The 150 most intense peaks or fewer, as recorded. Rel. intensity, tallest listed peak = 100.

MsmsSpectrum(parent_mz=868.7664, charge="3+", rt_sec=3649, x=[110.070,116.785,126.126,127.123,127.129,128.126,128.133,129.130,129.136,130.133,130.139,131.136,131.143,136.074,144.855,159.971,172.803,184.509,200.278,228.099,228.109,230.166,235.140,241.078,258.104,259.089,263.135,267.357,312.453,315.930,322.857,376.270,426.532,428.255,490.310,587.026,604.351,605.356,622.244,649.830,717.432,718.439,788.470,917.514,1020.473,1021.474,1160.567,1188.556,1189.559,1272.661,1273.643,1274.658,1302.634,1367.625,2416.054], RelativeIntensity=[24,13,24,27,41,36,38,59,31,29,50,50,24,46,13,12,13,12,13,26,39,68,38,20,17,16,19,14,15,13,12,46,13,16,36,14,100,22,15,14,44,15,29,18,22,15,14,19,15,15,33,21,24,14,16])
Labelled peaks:
126.126,reporter ion
127.123,reporter ion
127.129,reporter ion
128.126,reporter ion
128.133,reporter ion
129.130,reporter ion
129.136,reporter ion
130.133,reporter ion
130.139,reporter ion
131.136,reporter ion
131.143,reporter ion
136.074,imm Y
230.166,cleaved tag
235.140,a2
241.078,int(EE-H2O)
258.104,int(QE)
259.089,int(EE)
263.135,b2
376.270,y1
490.310,y2
604.351,y3
605.356,y3 iso1
717.432,y4
718.439,y4 iso1
788.470,y5
917.514,y6
1020.473,b8
1021.474,b8 iso1
1160.567,a10
1188.556,b10
1189.559,b10 iso1
Peptide call: VYDQPFRNPALQEEEALNNK[+229.1629] - 90%
Formula: C112[13C]4H179N30[15N]O37; Monoisotopic mass: 2603.3183 Da; Mass error: -15.7 ppm; Bonds covered: 9 of 19; Observed mass: 2603.277 Da; Residues the ladder does not order: V1-Y2, D3-N8, P9-A10, L11-E14

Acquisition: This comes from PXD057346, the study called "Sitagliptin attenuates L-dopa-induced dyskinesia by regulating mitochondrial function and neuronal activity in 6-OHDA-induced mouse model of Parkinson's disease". Origin (species): Mus musculus. Experimental condition: run type: fraction series; material: striatum; mixed conditions: vehicle + L-dopa and sitagliptin + L-dopa; fraction: fraction 05. Cleaved with trypsin. Recorded with HCD fragmentation (instrument: Orbitrap Exploris 240).